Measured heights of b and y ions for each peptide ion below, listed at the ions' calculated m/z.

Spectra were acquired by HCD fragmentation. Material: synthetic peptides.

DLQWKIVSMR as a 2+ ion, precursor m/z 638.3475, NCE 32
175.119 23 y1
229.118 41 b2
306.159 8 y2
357.177 53 b3
367.223 4 y6++
393.191 25 y3
460.263 17 y7++
492.260 50 y4
524.292 21 y8++
543.256 13 b4
580.834 31 y9++
605.344 88 y5
733.439 82 y6
784.435 9 b6
883.504 2 b7
919.518 100 y7
1047.577 23 y8

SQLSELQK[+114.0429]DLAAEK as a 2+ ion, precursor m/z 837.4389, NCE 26
147.113 17 y1
216.098 100 b2
276.155 19 y2
329.182 34 b3
347.193 44 y3
416.214 19 b4
418.230 24 y4
531.314 17 y5
545.257 14 b5
646.341 34 y6
658.341 15 b6
673.352 41 y11++
729.894 90 y12++
786.399 11 b7
888.479 35 y7
1016.537 52 y8
1028.537 16 b8
1129.621 47 y9
1143.564 13 b9
1256.648 12 b10
1258.664 31 y10
1327.685 18 b11
1345.696 69 y11
1458.780 41 y12

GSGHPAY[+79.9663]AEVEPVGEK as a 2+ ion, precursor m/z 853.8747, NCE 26
147.113 5 y1
276.155 2 y2
333.177 17 y3
339.141 92 b4
436.194 4 b5
507.231 6 b6
529.298 42 y5
638.256 2 b12++
658.341 13 y6
684.808 32 y12++
716.301 1 b14++
750.261 8 b7
753.337 14 y13++
757.409 4 y7
780.822 4 b15++
781.848 15 y14++
825.364 4 y15++
886.452 5 y8
950.340 5 b9
957.489 9 y9
1049.409 11 b10
1178.451 39 b11
1200.518 8 y10
1271.556 7 y11
1368.608 100 y12
1374.573 9 b13
1560.637 2 b15

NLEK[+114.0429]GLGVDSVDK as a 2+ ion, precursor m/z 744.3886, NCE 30
147.113 12 y1
228.134 29 b2
262.140 19 y2
357.177 23 b3
361.208 6 y3
448.240 18 y4
563.267 19 y5
566.304 10 y10++
599.315 14 b4
630.825 9 y11++
656.336 6 b5
662.336 6 y6
687.367 34 y12++
719.357 48 y7
769.420 8 b6
832.441 16 y8
889.463 100 y9
925.510 4 b8
1131.600 41 y10
1226.638 3 b11
1260.643 19 y11